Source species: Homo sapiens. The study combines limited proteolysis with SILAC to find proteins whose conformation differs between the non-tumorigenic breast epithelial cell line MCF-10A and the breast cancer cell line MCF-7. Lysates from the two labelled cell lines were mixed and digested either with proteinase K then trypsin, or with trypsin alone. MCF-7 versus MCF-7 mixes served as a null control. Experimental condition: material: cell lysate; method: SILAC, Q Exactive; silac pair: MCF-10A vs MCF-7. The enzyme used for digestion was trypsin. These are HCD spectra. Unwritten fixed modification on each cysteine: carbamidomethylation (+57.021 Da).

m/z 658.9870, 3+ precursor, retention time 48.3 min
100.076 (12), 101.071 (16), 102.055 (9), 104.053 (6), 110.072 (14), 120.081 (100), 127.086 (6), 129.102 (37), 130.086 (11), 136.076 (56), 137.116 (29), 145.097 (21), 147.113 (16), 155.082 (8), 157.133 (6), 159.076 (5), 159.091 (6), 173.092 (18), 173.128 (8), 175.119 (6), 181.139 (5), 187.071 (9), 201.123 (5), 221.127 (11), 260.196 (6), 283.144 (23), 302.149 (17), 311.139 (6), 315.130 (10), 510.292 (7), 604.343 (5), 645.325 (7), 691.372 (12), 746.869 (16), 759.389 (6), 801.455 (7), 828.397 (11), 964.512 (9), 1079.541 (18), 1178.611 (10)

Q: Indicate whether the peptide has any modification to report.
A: Negative.

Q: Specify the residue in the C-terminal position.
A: K, that is, lysine.

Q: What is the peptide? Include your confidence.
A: ATFYGEQVDYYKSYIK
Certainty: confident, 99%

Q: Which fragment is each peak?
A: 147.113 (y1) | 260.196 (y2) | 510.292 (y4) | 801.455 (y6) | 964.512 (y7) | 1079.541 (y8) | 1178.611 (y9) | 746.869 (y12++) | 828.397 (y13++) | 173.092 (b2) | 129.102 (y1-H2O) | 130.086 (y1-NH3) | 645.325 (y10-NH3++) | 155.082 (b2-H2O) | 302.149 (b3-H2O) | 145.097 (a2) | 159.076 (int GE-CO) | 187.071 (int GE) | 283.144 (int FY-CO) | 311.139 (int FY) | 315.130 (int GEQ) | 101.071 (immonium Q) | 102.055 (immonium E) | 120.081 (immonium F) | 136.076 (immonium Y)

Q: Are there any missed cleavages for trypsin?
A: It contains 1, located after K12.

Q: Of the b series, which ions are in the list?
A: b2.

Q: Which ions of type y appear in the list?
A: y1, y2, y4, y6, y7, y8, y9, y12 and y13.